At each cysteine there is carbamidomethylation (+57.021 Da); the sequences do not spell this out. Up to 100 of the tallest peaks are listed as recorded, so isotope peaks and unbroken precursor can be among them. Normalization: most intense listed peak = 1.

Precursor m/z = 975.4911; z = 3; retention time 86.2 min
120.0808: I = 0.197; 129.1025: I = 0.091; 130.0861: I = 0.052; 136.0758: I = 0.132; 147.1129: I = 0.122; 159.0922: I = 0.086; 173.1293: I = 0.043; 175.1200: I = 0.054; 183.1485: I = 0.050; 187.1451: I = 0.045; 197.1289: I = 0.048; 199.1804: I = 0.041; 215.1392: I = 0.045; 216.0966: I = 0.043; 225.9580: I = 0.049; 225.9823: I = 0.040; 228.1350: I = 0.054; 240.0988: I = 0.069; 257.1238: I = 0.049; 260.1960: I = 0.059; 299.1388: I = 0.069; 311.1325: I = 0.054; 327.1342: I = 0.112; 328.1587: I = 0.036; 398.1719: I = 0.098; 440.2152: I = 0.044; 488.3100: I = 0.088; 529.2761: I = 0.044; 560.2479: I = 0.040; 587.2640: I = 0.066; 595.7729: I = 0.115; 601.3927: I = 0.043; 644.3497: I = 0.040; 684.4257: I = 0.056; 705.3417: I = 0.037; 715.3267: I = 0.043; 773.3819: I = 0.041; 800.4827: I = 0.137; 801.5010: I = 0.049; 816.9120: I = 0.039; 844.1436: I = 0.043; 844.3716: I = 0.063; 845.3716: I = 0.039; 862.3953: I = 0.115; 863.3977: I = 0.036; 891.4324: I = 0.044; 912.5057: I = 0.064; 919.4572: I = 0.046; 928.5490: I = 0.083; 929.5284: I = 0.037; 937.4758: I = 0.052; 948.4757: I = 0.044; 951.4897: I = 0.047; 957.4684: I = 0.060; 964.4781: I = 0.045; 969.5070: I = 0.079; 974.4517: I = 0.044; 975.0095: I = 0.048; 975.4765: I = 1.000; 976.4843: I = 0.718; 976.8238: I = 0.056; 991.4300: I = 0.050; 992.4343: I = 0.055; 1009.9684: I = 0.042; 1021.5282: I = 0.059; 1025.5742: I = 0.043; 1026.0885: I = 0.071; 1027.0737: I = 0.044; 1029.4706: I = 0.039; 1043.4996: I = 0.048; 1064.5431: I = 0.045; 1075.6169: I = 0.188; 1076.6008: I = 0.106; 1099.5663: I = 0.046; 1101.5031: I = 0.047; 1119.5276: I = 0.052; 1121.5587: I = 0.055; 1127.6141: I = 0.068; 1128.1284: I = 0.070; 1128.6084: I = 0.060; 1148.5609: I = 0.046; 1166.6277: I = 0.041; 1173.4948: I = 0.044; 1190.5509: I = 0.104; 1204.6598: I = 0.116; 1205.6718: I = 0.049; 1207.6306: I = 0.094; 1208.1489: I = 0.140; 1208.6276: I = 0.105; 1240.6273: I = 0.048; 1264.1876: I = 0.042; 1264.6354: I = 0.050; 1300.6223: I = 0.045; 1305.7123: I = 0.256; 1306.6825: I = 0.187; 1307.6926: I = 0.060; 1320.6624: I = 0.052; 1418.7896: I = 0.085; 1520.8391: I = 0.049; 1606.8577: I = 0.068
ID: QQLSEEFEQAQSTITEFQAQLDLLK (99%)
Chemical formula: C128H202N32O46
Explained intensity: 30%
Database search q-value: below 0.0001
Order taken from the database: L3-E6, Q9-A10, S12-T13, A19-Q20
Ion assignments: y1 147.1129, y2 260.1960, y3++ 187.1451, y4 488.3100, y5 601.3927, y7 800.4827, y8 928.5490, y9 1075.6169, y10 1204.6598, y11 1305.7123, y12 1418.7896, y14 1606.8577, b2 257.1238, b6 715.3267, b7 862.3953, b8 991.4300, b10 1190.5509, y1-H2O 129.1025, y1-NH3 130.0861, y11-H2O++ 644.3497, b2-NH3 240.0988, b4-NH3 440.2152, b7-H2O 844.3716, b9-H2O 1101.5031, b10-NH3 1173.4948, immonium F 120.0808, b7-H2O M+1 845.3716, b7 M+1 863.3977, b8 M+1 992.4343, y10 M+1 1205.6718

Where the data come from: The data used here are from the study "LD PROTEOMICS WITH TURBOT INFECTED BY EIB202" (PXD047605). Species sampled: Scophthalmus maximus. Conditions of this sample: material: liver lipid droplets; time: 48 hours post-injection; treatment: PBS injection (control). Peptides were produced with trypsin as the protease. How were the spectra acquired? On Q Exactive HF, using HCD.